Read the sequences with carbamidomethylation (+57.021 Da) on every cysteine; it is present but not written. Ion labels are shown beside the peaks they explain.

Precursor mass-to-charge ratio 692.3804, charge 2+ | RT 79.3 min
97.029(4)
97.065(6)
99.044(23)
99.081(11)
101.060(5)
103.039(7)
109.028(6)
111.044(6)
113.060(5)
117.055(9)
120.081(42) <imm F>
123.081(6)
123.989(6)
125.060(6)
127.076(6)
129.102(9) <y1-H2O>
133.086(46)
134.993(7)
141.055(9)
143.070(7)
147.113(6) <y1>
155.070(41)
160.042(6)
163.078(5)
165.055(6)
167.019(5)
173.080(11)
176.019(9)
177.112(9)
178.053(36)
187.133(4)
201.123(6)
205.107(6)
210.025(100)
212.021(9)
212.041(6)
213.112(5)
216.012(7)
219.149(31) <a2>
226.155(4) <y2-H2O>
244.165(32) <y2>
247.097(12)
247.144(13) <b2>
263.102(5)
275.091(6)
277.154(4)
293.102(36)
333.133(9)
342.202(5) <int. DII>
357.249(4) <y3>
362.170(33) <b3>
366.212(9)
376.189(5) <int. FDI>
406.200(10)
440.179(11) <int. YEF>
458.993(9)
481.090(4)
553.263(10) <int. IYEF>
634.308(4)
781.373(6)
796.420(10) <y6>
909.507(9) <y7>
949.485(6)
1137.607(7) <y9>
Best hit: VFDIIYEFIPK - almost certain, 99%
Monoisotopic mass: 1382.7486 Da | Explained intensity: 29% | Bond coverage: 7 of 10 | Observed mass: 1382.746 Da

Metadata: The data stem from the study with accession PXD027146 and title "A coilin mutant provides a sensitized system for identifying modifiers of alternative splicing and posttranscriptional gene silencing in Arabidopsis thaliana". The sample material stems from Arabidopsis thaliana. Peptides were produced with trypsin as the protease. Precursors were fragmented using HCD; instrument: Q Exactive.